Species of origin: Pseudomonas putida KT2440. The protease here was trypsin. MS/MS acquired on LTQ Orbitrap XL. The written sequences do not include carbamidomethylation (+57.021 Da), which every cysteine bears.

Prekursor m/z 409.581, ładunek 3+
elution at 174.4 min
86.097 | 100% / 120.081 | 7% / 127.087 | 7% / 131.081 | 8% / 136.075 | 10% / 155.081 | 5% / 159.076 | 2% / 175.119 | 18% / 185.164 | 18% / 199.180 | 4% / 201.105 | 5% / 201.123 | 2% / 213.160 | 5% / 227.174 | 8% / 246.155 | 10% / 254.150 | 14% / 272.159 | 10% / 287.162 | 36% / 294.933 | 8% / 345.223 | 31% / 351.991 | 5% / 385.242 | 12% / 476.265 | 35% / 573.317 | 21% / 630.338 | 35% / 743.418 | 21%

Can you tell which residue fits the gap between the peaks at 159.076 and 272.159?
Gap 113.083: leucine or isoleucine (L/I), residue mass 113.084.

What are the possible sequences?
ASILVLGPMVAR
Posterior probability: 99%

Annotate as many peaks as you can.
175.12	y1
246.16	y2
345.22	y3
476.27	y4
573.32	y5
287.16	y5++
630.34	y6
743.42	y7
159.08	b2
272.16	b3
385.24	b4
254.15	b3-H2O
131.08	a2
127.09	internal GP-CO
155.08	internal GP
185.16	internal LV-CO
199.18	internal IL-CO
201.12	internal SI
213.16	internal LV
227.17	internal IL
86.10	imm L/I

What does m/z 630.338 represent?
The annotation at m/z 630.338 is y6, which stands for the last 6 residues (GPMVAR), charge 1+.

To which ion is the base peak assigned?
m/z 86.097 is assigned as imm L/I, that is, the immonium ion of leucine or isoleucine.

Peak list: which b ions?
b2, b3 and b4.

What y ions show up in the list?
y1, y2, y3, y4, y5, y6 and y7.